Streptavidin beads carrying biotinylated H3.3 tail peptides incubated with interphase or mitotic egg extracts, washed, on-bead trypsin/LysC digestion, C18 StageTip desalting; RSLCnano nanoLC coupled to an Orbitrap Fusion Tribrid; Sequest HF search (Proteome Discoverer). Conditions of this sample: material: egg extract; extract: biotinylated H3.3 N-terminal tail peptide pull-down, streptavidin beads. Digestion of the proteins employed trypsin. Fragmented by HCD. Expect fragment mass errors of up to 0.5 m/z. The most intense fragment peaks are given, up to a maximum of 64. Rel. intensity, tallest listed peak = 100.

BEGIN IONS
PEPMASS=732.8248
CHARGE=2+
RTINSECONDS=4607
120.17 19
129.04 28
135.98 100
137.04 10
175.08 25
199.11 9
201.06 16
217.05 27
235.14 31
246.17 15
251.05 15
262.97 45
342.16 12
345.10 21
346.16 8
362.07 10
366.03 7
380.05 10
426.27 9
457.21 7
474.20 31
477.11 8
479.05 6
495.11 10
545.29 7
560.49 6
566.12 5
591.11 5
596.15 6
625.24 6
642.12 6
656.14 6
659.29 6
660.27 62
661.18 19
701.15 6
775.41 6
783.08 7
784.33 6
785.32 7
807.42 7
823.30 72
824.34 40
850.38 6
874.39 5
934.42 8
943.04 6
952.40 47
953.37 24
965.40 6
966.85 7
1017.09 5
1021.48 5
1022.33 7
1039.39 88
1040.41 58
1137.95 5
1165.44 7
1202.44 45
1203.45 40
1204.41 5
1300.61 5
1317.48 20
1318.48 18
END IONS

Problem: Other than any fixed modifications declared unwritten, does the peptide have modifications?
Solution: No, none to report.

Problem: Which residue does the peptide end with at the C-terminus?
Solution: R = arginine.

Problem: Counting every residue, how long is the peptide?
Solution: 11 residues long.

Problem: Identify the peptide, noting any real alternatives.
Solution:
1. FDYSEYWEVAR (very high)

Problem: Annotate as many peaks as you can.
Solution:
- 135.98: Y immonium
- 175.08: y1
- 235.14: a2
- 246.17: y2
- 262.97: b2
- 345.10: y3
- 426.27: b3
- 457.21: y4-NH3
- 474.20: y4
- 495.11: b4-H2O
- 642.12: b5
- 659.29: y10++
- 660.27: y5
- 661.18: y5 isotope
- 823.30: y6
- 824.34: y6 isotope
- 934.42: y7-H2O
- 952.40: y7
- 953.37: y7 isotope
- 1021.48: y8-H2O
- 1022.33: y8-NH3
- 1039.39: y8
- 1040.41: y8 isotope
- 1202.44: y9
- 1203.45: y9 isotope
- 1317.48: y10
- 1318.48: y10 isotope

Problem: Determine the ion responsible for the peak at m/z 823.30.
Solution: Peak m/z 823.30 -> y6: the last 6 residues (YWEVAR), charge 1+.

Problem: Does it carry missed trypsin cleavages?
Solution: Count: 0.

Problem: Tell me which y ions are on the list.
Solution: y1, y2, y3, y4, y5, y6, y7, y8, y9 and y10.

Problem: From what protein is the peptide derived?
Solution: Pyruvate carboxylase (LOC108715122, A0A1L8GCZ4), residues 832 to 842; it is shared, with other genes numbering 1.